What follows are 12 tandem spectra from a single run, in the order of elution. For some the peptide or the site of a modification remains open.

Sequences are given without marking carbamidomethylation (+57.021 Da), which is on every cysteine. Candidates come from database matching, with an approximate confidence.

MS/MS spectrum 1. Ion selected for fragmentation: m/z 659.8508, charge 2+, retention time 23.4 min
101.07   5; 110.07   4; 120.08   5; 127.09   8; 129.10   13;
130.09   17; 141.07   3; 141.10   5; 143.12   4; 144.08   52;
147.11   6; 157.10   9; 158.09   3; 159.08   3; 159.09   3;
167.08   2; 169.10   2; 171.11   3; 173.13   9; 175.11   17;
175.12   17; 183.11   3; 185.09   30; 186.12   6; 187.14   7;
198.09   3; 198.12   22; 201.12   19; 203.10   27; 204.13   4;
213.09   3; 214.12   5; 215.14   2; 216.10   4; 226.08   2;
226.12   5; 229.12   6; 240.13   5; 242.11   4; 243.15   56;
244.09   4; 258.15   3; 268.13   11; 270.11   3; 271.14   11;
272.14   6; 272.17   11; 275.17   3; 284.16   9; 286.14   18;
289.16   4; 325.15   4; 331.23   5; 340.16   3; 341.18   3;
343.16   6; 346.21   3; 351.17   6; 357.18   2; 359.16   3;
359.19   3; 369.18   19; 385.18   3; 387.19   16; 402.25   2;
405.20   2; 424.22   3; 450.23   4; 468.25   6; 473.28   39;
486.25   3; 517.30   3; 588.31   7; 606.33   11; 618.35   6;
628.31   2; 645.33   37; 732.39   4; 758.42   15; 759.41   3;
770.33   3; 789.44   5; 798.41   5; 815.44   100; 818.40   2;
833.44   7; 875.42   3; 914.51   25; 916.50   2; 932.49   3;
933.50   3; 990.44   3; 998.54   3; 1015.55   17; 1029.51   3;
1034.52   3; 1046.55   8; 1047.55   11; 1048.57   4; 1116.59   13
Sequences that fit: {"TTTTVGLGDALNR": "secure"}
What each peak is: 129.10 = int. VG-CO, 143.12 = int. GL-CO, 157.10 = int. VG, 158.09 = y1-NH3+, 171.11 = int. GL, 173.13 = int. TV-CO, 175.11 = a2+, 175.12 = y1+, 183.11 = int. TV-H2O, 185.09 = b2-H2O+, 201.12 = int. TV, 203.10 = b2+, 240.13 = int. TVG-H2O, 244.09 = int. GDA, 258.15 = int. TVG, 272.14 = y2-NH3+, 286.14 = b3-H2O+, 289.16 = y2+, 343.16 = int. GLGD, 357.18 = int. LGDA, 359.19 = int. TTVG, 387.19 = b4-H2O+, 402.25 = y3+, 405.20 = b4+, 473.28 = y4+, 486.25 = b5-H2O+, 588.31 = y5+, 628.31 = y6-NH3+, 645.33 = y6+, 758.42 = y7+, 798.41 = y8-NH3+, 815.44 = y8+, 914.51 = y9+, 1015.55 = y10+, 1116.59 = y11+

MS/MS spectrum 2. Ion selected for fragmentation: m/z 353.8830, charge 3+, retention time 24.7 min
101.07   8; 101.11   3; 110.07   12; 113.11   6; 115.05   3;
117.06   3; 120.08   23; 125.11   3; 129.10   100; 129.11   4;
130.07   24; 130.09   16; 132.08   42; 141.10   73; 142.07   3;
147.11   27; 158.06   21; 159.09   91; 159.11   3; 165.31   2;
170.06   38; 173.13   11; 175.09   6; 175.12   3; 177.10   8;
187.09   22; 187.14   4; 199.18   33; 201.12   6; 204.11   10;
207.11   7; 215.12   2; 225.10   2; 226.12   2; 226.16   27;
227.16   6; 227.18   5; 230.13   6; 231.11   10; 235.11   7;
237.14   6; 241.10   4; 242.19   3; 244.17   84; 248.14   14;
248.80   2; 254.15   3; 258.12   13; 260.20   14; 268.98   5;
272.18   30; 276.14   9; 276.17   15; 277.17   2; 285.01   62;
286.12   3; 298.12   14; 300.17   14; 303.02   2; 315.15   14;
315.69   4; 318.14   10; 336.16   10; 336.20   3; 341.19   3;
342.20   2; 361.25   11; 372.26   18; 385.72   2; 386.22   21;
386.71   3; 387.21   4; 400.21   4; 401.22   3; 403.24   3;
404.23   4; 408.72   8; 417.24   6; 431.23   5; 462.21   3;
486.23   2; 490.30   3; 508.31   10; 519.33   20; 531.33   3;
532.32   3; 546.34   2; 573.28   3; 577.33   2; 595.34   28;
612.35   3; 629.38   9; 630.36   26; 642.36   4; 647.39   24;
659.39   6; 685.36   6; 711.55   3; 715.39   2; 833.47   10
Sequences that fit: {"ILWQFKPK": "secure"}
What each peak is: 101.07 = imm. Q, 101.11 = imm. K, 120.08 = imm. F, 129.10 = y1-H2O+, 130.09 = y1-NH3+, 147.11 = y1+, 159.09 = imm. W, 199.18 = a2+, 226.16 = y2-H2O+, 227.18 = b2+, 244.17 = y2+, 315.69 = y5-NH3++, 372.26 = y3+, 404.23 = int. QFK, 408.72 = y6-NH3++, 417.24 = y6++, 519.33 = y4+, 630.36 = y5-NH3+, 647.39 = y5+, 833.47 = y6+

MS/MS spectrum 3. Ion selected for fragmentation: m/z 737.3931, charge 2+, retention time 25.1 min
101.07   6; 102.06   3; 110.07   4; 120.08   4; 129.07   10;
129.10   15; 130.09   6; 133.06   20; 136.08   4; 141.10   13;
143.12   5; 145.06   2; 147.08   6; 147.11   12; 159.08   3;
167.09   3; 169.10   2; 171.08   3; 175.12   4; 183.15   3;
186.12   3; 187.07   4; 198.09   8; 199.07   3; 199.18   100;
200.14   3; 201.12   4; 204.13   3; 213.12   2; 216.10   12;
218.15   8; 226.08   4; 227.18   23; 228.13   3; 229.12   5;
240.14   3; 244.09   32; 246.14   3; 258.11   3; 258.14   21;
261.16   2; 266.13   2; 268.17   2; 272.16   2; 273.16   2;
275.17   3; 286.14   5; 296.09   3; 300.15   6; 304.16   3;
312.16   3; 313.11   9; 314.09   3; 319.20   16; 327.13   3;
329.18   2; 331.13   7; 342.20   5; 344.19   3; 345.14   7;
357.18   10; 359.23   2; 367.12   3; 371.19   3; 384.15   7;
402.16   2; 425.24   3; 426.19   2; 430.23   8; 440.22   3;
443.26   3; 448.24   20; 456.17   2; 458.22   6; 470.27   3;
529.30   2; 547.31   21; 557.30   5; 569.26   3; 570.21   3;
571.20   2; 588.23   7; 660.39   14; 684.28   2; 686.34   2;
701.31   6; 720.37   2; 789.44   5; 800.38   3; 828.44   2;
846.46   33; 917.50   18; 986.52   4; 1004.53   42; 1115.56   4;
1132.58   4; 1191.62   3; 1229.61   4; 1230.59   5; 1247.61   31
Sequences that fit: {"LIDQSAGEIVETAK": "secure"}
What each peak is: 101.07 = imm. Q, 102.06 = imm. E, 129.07 = int. AG, 129.10 = y1-H2O+, 130.09 = y1-NH3+, 147.11 = y1+, 159.08 = int. SA, 187.07 = int. GE, 198.09 = int. QS-H2O, 199.18 = a2+, 200.14 = y2-H2O+, 201.12 = y2-NH3+, 216.10 = int. QS, 218.15 = y2+, 227.18 = b2+, 229.12 = int. ID, 244.09 = int. DQ, 258.11 = int. AGE, 300.15 = int. GEI, 313.11 = int. DQS-H2O, 319.20 = y3+, 331.13 = int. DQS, 342.20 = b3+, 345.14 = int. SAGE, 357.18 = int. IDQ, 371.19 = int. AGEI, 402.16 = int. DQSA, 430.23 = y4-H2O+, 448.24 = y4+, 470.27 = b4+, 529.30 = y5-H2O+, 547.31 = y5+, 557.30 = b5+, 660.39 = y6+, 789.44 = y7+, 846.46 = y8+, 917.50 = y9+, 986.52 = y10-H2O+, 1004.53 = y10+, 1115.56 = y11-NH3+, 1132.58 = y11+, 1229.61 = y12-H2O+, 1230.59 = y12-NH3+, 1247.61 = y12+

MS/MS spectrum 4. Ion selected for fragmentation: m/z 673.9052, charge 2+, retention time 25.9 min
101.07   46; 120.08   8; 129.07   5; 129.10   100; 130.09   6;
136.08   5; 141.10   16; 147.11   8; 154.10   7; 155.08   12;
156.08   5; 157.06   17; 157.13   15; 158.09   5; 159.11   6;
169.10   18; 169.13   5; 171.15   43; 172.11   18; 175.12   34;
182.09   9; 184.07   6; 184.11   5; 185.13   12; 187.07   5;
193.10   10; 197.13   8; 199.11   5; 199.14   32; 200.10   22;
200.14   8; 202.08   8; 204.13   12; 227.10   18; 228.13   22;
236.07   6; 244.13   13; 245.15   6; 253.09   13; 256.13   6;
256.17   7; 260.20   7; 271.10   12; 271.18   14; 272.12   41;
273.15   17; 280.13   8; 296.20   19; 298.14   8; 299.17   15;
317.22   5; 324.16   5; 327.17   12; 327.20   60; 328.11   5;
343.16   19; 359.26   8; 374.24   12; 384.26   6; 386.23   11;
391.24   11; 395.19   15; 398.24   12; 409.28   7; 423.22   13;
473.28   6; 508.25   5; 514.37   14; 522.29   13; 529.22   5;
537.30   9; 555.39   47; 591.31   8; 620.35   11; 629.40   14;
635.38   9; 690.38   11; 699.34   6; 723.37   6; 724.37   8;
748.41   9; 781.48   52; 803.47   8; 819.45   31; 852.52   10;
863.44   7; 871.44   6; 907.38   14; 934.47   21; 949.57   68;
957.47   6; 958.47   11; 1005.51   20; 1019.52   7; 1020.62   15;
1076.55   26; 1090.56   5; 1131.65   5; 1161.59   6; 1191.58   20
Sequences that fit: {"VVQAPAPEPVVLK": "secure"}
What each peak is: 101.07 = imm. Q, 129.10 = y1-H2O+, 130.09 = y1-NH3+, 147.11 = y1+, 171.15 = a2+, 199.14 = b2+, 260.20 = y2+, 280.13 = int. APE-H2O, 296.20 = int. PVV, 298.14 = int. APE, 299.17 = int. VQA, 324.16 = int. PEP, 327.20 = b3+, 359.26 = y3+, 391.24 = y7++, 395.19 = int. PAPE, 398.24 = b4+, 409.28 = int. PVVL, 423.22 = int. PEPV, 522.29 = int. PEPVV, 555.39 = y5+, 591.31 = int. PAPEPV, 635.38 = int. PEPVVL, 781.48 = y7+, 852.52 = y8+, 949.57 = y9+, 1020.62 = y10+, 1131.65 = y11-NH3+
Looks chimeric with: AIAAGVQQVAFDR (2+, m/z 673.36): 175.12 = y1+, 185.13 = b2+, 256.17 = b3+, 508.25 = y4+, 863.44 = y7+, 1019.52 = y9+, 1090.56 = y10+

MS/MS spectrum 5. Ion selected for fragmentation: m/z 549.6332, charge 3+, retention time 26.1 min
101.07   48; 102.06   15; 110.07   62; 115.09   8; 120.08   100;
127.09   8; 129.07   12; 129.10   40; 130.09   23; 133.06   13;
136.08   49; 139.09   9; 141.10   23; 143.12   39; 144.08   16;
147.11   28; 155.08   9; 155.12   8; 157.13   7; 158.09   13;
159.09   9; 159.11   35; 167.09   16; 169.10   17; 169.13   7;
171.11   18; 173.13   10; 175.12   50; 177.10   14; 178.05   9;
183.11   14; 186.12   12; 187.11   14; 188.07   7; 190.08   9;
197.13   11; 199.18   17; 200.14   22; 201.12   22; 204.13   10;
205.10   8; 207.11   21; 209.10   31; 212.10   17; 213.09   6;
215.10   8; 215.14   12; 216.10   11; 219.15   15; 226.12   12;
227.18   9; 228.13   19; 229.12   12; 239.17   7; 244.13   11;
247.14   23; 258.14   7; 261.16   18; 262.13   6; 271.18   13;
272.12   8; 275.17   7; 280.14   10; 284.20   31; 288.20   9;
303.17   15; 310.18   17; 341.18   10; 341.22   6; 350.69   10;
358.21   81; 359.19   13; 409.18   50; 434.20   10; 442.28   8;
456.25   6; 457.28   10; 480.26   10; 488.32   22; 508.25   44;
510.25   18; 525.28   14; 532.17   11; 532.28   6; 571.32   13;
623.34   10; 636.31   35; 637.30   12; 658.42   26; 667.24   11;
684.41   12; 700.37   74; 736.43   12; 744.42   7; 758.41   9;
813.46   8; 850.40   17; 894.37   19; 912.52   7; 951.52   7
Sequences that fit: {"HAAEVQVDLINVPNK": "secure"}
What each peak is: 101.07 = imm. Q, 102.06 = imm. E, 110.07 = imm. H, 129.10 = y1-H2O+, 130.09 = y1-NH3+, 147.11 = y1+, 205.10 = b4++, 209.10 = b2+, 244.13 = y2-NH3+, 261.16 = y2+, 262.13 = b3-H2O+, 272.12 = int. AAE, 280.14 = b3+, 341.18 = y3-NH3+, 341.22 = int. LIN, 358.21 = y3+, 359.19 = b7-H2O++, 409.18 = b4+, 456.25 = int. EVQV, 457.28 = y4+, 480.26 = a5+, 508.25 = b5+, 571.32 = y5+, 636.31 = b6+, 684.41 = y6+, 850.40 = b8+, 912.52 = y8+

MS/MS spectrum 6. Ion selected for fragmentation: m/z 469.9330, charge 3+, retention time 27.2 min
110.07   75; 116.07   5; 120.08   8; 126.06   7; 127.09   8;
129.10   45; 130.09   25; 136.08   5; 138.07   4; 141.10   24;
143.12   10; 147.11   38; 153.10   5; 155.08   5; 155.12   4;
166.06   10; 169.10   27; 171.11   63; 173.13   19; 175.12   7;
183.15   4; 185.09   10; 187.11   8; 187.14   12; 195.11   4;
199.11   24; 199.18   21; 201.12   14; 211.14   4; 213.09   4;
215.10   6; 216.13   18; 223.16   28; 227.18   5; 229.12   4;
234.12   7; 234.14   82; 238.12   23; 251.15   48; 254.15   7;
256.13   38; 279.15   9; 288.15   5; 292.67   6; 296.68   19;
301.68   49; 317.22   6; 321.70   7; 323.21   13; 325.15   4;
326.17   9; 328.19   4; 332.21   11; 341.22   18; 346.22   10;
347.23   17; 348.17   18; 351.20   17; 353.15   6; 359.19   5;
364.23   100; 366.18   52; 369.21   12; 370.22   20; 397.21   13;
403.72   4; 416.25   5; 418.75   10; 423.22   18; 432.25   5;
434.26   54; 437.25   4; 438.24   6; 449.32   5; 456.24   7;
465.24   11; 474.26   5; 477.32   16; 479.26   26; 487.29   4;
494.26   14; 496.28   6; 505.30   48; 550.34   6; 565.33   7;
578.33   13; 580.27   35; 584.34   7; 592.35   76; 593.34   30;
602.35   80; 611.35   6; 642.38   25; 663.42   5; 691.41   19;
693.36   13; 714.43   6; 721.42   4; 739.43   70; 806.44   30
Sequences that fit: {"IIHIDVDPASISK": "secure"}
What each peak is: 110.07 = imm. H, 129.10 = y1-H2O+, 130.09 = y1-NH3+, 141.10 = int. PA-CO, 147.11 = y1+, 169.10 = int. PA, 173.13 = int. SI-CO, 185.09 = int. DP-CO, 187.11 = int. DV-CO, 199.18 = a2+, 201.12 = int. SI, 213.09 = int. DP, 215.10 = int. DV, 216.13 = y2-H2O+, 223.16 = int. IH-CO, 227.18 = b2+, 229.12 = int. ID, 234.14 = y2+, 238.12 = int. PAS-H2O, 251.15 = int. IH, 256.13 = int. PAS, 288.15 = int. SIS, 292.67 = y6-H2O++, 296.68 = b5++, 301.68 = y6++, 328.19 = int. IDV, 346.22 = b3-H2O+, 347.23 = y3+, 359.19 = y7++, 364.23 = b3+, 366.18 = int. HID, 369.21 = int. PASI, 403.72 = b7++, 416.25 = y4-H2O+, 434.26 = y4+, 449.32 = a4+, 456.24 = int. PASIS, 465.24 = int. HIDV, 477.32 = b4+, 479.26 = int. IHID, 487.29 = y5-H2O+, 505.30 = y5+, 584.34 = y6-H2O+, 592.35 = b5+, 602.35 = y6+, 663.42 = a6+, 691.41 = b6+, 806.44 = b7+

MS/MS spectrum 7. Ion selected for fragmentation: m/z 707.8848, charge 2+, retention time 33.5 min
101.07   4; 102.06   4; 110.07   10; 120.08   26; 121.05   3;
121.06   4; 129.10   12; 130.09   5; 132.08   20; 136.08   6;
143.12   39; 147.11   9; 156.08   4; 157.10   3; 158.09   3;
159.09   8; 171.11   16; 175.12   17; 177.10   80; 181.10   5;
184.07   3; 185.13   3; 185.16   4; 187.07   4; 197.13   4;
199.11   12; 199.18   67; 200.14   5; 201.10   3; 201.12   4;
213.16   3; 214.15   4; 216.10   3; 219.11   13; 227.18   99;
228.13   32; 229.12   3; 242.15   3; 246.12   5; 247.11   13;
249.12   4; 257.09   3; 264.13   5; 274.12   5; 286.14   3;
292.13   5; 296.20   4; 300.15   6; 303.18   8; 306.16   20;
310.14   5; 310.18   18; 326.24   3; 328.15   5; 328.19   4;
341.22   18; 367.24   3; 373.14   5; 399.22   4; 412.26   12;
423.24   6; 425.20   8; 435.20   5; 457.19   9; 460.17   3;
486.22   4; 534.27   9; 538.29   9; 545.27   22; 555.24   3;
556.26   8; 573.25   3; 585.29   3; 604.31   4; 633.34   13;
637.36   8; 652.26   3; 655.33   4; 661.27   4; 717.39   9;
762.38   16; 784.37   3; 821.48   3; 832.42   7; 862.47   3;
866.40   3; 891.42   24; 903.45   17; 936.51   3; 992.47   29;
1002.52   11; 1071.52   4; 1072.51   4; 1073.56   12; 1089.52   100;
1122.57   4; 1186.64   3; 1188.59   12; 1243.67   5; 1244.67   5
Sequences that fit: {"ILVPTEEVVEMR": "secure"}
What each peak is: 102.06 = imm. E, 158.09 = y1-NH3+, 171.11 = int. PT-CO, 175.12 = y1+, 181.10 = int. PT-H2O, 185.16 = int. LV-CO, 197.13 = int. VP, 199.11 = int. PT, 199.18 = a2+, 201.12 = int. EV-CO, 213.16 = int. LV, 227.18 = b2+, 229.12 = int. EV, 306.16 = y2+, 310.14 = int. PTE-H2O, 310.18 = int. EVV-H2O, 326.24 = b3+, 328.15 = int. PTE, 328.19 = int. EVV, 435.20 = y3+, 457.19 = int. PTEE, 534.27 = y4+, 545.27 = y9++, 556.26 = int. PTEEV, 633.34 = y5+, 655.33 = int. PTEEVV, 762.38 = y6+, 891.42 = y7+, 992.47 = y8+, 1071.52 = y9-H2O+, 1089.52 = y9+, 1188.59 = y10+

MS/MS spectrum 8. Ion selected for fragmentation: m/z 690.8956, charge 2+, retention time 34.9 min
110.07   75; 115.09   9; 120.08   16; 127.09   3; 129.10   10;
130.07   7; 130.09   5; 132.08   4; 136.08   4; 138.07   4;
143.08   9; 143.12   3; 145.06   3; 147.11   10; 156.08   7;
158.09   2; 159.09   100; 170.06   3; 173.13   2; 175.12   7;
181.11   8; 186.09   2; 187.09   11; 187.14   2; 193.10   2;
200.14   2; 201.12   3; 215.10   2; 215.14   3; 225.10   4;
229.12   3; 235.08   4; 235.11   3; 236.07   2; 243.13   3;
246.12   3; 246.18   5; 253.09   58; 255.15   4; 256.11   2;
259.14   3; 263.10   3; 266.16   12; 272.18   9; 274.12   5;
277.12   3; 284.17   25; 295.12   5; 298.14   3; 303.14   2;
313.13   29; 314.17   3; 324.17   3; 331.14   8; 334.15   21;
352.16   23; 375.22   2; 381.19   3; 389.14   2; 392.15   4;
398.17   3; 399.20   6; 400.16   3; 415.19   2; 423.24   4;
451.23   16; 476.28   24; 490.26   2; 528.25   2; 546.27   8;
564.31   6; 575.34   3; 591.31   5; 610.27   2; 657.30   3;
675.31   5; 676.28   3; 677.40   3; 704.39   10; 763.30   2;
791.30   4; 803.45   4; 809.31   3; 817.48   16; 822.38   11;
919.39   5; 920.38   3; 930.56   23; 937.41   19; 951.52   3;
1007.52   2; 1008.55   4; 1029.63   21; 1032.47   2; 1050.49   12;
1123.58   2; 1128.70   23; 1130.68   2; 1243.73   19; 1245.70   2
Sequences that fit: {"HDVVILLDSITR": "secure"}
What each peak is: 110.07 = imm. H, 158.09 = y1-NH3+, 173.13 = int. SI-CO, 175.12 = y1+, 187.14 = int. IT-CO, 201.12 = int. SI, 215.10 = int. DV, 215.14 = int. IT, 225.10 = a2+, 229.12 = int. LD, 235.08 = b2-H2O+, 253.09 = b2+, 259.14 = y2-NH3+, 314.17 = int. DVV, 324.17 = a3+, 334.15 = b3-H2O+, 352.16 = b3+, 423.24 = a4+, 451.23 = b4+, 476.28 = y4+, 564.31 = b5+, 591.31 = y5+, 677.40 = b6+, 704.39 = y6+, 817.48 = y7+, 930.56 = y8+, 1029.63 = y9+, 1128.70 = y10+, 1243.73 = y11+

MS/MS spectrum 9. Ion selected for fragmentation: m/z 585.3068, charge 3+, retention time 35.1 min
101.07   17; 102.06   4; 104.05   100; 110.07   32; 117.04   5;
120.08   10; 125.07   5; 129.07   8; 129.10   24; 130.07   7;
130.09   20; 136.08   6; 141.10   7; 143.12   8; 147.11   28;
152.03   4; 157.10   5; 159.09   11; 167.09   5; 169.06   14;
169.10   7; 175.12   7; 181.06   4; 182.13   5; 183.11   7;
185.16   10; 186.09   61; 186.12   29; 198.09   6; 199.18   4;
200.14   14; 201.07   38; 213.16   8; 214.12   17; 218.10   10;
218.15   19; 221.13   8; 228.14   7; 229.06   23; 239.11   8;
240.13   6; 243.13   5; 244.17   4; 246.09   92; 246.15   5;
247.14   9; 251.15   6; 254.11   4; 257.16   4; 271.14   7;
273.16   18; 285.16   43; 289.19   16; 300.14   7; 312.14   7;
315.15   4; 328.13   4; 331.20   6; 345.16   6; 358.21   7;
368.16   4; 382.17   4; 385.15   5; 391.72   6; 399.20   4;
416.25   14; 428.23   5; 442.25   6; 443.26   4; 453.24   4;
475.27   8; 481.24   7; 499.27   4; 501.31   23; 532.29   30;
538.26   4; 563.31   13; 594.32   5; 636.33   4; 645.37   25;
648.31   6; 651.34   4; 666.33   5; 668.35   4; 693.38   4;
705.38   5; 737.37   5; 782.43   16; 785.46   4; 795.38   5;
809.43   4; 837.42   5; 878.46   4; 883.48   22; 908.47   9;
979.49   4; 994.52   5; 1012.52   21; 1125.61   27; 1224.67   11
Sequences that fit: {"MNVGQVLETHLGWAAK": "secure"}
What each peak is: 101.07 = imm. Q, 102.06 = imm. E, 104.05 = imm. M, 110.07 = imm. H, 129.10 = y1-H2O+, 130.09 = y1-NH3+, 147.11 = y1+, 157.10 = int. VG, 159.09 = imm. W, 185.16 = int. VL-CO, 186.09 = int. GQ, 186.12 = int. NV-CO, 200.14 = y2-H2O+, 213.16 = int. VL, 214.12 = int. NV, 218.10 = a2+, 218.15 = y2+, 228.14 = int. QV, 229.06 = b2-NH3+, 239.11 = int. TH, 243.13 = int. LE, 246.09 = b2+, 251.15 = int. HL, 271.14 = int. NVG, 285.16 = int. VGQ, 289.19 = y3+, 315.15 = int. GWA, 328.13 = b3-NH3+, 345.16 = b3+, 368.16 = int. ETH, 385.15 = b4-NH3+, 391.72 = y7++, 399.20 = int. NVGQ, 428.23 = int. LGWA, 442.25 = y8++, 475.27 = y4+, 481.24 = int. LETH, 532.29 = y5+, 563.31 = y10++, 645.37 = y6+, 668.35 = y12-NH3++, 705.38 = y13++, 782.43 = y7+, 883.48 = y8+, 994.52 = y9-H2O+, 1012.52 = y9+, 1125.61 = y10+, 1224.67 = y11+

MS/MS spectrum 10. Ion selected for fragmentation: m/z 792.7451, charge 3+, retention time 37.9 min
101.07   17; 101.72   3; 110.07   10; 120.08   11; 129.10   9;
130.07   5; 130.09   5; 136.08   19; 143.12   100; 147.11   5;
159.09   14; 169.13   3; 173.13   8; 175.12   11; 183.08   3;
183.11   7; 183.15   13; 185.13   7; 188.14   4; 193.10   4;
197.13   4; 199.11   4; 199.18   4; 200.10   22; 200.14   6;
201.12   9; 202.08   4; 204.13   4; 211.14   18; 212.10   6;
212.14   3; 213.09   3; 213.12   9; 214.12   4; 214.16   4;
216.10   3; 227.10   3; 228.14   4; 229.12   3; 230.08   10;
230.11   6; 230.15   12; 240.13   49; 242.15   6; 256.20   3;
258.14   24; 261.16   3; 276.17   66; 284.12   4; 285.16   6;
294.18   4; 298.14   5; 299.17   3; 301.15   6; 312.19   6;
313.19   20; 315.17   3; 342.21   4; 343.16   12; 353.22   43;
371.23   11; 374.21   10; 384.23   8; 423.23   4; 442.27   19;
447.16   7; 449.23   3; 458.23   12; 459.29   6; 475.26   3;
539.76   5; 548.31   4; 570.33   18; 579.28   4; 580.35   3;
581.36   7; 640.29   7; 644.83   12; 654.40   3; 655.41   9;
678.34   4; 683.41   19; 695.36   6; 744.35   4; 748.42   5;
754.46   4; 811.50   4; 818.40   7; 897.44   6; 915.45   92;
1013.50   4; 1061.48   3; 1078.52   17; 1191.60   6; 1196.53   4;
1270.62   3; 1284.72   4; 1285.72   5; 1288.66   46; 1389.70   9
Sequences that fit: no reliable match

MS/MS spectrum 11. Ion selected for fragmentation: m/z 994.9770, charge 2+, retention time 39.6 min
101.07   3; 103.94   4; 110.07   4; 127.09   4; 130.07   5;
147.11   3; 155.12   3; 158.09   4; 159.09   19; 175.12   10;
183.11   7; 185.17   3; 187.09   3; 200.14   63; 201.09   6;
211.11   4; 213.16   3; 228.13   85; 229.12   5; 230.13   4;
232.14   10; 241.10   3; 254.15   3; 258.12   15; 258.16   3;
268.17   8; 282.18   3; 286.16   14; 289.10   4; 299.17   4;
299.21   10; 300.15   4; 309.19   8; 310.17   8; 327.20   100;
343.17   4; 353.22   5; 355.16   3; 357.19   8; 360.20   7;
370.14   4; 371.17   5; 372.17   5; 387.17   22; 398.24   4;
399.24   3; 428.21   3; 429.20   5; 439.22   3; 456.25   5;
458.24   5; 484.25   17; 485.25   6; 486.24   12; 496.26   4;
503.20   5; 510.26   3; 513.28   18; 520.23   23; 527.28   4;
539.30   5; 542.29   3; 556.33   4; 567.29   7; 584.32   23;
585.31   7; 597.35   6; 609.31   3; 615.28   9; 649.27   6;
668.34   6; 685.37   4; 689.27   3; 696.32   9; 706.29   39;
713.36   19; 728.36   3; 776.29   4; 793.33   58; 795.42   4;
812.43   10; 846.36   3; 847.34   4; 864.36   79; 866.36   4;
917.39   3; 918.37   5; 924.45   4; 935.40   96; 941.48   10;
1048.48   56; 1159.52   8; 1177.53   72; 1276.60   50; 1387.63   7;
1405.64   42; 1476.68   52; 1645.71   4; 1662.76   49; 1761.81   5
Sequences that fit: {"NLVWAEVEIAASGECQGR": "secure"}
What each peak is: 101.07 = imm. Q, 158.09 = y1-NH3+, 159.09 = imm. W, 175.12 = y1+, 185.17 = int. LV-CO, 200.14 = a2+, 201.09 = int. AE, 211.11 = b2-NH3+, 213.16 = int. LV, 228.13 = b2+, 229.12 = int. EV, 230.13 = int. WA-CO, 232.14 = y2+, 258.12 = int. WA, 258.16 = int. VW-CO, 286.16 = int. VW, 289.10 = int. CQ, 299.21 = a3+, 300.15 = int. AEV, 309.19 = b3-H2O+, 310.17 = b3-NH3+, 327.20 = b3+, 343.17 = y3-NH3+, 357.19 = int. VWA, 360.20 = y3+, 387.17 = int. WAE, 399.24 = int. LVW, 429.20 = int. AEVE, 486.24 = int. VWAE, 496.26 = b4-NH3+, 503.20 = y4-NH3+, 513.28 = b4+, 520.23 = y4+, 556.33 = a5+, 567.29 = b5-NH3+, 584.32 = b5+, 649.27 = y5+, 685.37 = a6+, 689.27 = y6-NH3+, 706.29 = y6+, 713.36 = b6+, 776.29 = y7-NH3+, 793.33 = y7+, 812.43 = b7+, 846.36 = y8-H2O+, 847.34 = y8-NH3+, 864.36 = y8+, 917.39 = y9-H2O+, 918.37 = y9-NH3+, 924.45 = b8-NH3+, 935.40 = y9+, 941.48 = b8+, 1048.48 = y10+, 1159.52 = y11-H2O+, 1177.53 = y11+, 1276.60 = y12+, 1387.63 = y13-H2O+, 1405.64 = y13+, 1476.68 = y14+, 1662.76 = y15+, 1761.81 = y16+

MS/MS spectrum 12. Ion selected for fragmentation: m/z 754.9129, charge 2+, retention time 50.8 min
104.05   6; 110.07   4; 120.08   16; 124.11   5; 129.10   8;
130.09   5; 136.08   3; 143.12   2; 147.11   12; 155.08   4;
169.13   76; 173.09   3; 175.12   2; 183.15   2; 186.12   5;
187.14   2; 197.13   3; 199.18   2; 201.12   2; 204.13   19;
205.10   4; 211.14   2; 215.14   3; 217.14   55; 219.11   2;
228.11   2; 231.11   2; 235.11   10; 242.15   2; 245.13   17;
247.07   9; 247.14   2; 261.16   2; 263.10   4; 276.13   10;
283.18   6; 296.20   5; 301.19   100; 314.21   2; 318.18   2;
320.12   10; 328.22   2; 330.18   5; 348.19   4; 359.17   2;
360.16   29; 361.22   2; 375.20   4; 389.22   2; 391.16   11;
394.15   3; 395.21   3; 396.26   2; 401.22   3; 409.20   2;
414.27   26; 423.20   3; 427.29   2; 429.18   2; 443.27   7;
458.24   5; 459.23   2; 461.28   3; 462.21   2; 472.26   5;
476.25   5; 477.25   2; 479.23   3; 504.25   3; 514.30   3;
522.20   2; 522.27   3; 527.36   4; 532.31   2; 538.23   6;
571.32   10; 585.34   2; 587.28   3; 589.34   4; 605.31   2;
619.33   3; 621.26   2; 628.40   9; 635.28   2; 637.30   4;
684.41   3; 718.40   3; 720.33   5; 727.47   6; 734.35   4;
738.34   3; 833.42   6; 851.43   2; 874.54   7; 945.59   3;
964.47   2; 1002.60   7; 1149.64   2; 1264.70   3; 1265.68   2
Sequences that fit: {"LMDFGAFVTILPGK": "secure"}
What each peak is: 104.05 = imm. M, 120.08 = imm. F, 129.10 = y1-H2O+, 130.09 = y1-NH3+, 147.11 = y1+, 155.08 = int. PG, 183.15 = int. LP-CO, 186.12 = y2-H2O+, 187.14 = int. TI-CO, 197.13 = int. TI-H2O, 201.12 = int. VT, 204.13 = y2+, 205.10 = int. FG, 211.14 = int. LP, 215.14 = int. TI, 217.14 = a2+, 219.11 = int. AF, 235.11 = int. DF-CO, 245.13 = b2+, 247.07 = int. MD, 247.14 = int. FV, 263.10 = int. DF, 276.13 = int. FGA, 283.18 = y3-H2O+, 296.20 = int. VTI-H2O, 301.19 = y3+, 314.21 = int. VTI, 318.18 = int. AFV, 320.12 = int. DFG, 328.22 = int. TIL, 330.18 = int. FVT-H2O, 348.19 = int. FVT, 360.16 = b3+, 375.20 = int. GAFV, 391.16 = int. DFGA, 394.15 = int. MDF, 396.26 = y4-H2O+, 414.27 = y4+, 423.20 = int. FGAF, 427.29 = int. VTIL, 461.28 = int. FVTI, 527.36 = y5+, 628.40 = y6+, 635.28 = b6+, 727.47 = y7+, 874.54 = y8+, 1002.60 = y10+, 1264.70 = y12+

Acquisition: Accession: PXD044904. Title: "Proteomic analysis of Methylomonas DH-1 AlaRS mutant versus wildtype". Source organism: Methylomonas sp. Cell lysate proteins (100 µg) in TEAB reduced with DTT, alkylated with IAA, trypsin-digested, desalted on Oasis HLB; nanoLC on PepMap C18 50 cm, 130 min gradient; Q Exactive Plus positive mode, data-dependent top 12. Conditions of this sample: strain: DH-1; material: cells; medium: nitrate mineral salts medium with 20% methane. Protease for the digest: trypsin. Instrument and fragmentation method: Q Exactive Plus, HCD.